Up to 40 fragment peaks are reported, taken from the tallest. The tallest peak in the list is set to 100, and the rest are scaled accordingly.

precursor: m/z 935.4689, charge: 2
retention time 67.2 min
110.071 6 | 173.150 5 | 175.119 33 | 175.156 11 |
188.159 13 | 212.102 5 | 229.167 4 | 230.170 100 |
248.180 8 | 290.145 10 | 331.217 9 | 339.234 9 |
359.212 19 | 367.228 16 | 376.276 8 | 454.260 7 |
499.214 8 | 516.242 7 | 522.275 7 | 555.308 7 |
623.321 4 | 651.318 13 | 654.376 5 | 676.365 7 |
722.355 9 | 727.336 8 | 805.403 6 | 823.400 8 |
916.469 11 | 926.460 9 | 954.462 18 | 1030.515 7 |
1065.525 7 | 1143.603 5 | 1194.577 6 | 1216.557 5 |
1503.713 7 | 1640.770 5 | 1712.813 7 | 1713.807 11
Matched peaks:
| m/z | ion |
|---|---|
| 175.119 | y1 |
| 290.145 | y2 |
| 516.242 | y4 |
| 727.336 | y6 |
| 954.462 | y8 |
| 1216.557 | y10 |
| 1503.713 | y13 |
| 367.228 | b1 |
| 454.260 | b2 |
| 555.308 | b3 |
| 654.376 | b4 |
| 916.469 | b6 |
| 1030.515 | b7 |
| 1143.603 | b8 |
| 499.214 | y4-NH3 |
| 823.400 | y7-NH3 |
| 339.234 | a1 |
| 926.460 | prec-H2O 2+ |
| 212.102 | internal-PN |
| 110.071 | imm(H) |
| 230.170 | cleaved tag |
Assignment: (tmt)-HSTVFDNLPNPEDR
Confidence in the match: very high
Mods: a TMT 6/10/11-plex tag on the N-terminus
Chemical formula: C78[13C]4H125N22[15N]O27
Calculated mass: 1868.9220 Da
Backbone bonds with an ion: 10 of 13
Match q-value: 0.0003
Source protein: Serotransferrin (TF, Q29443)
Organism: Bos taurus
Residues whose order the peaks leave open: F5-D6, P9-N10, P11-E12

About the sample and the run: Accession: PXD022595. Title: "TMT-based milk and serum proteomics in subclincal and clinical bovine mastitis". The sample comes from Bos taurus. Recorded for this sample: material: serum. Cleavage enzyme: trypsin. MS instrument: Q Exactive.